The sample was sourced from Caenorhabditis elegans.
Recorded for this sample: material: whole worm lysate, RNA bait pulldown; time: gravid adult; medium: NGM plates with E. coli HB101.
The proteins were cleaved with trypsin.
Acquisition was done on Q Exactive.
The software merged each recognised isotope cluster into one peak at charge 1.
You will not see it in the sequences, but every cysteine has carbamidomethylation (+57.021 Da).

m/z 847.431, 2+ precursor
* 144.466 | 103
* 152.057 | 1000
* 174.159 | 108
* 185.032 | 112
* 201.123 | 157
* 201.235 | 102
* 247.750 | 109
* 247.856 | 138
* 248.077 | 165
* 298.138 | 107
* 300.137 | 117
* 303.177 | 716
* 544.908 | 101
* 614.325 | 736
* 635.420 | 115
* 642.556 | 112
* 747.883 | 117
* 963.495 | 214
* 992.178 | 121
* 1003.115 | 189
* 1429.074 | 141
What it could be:
- DILQNFSYVPVDQR	0.60
Assigned peaks: a_2+ at 201.12, y_2+ at 303.18, y_5+ at 614.33, y_8+ at 963.50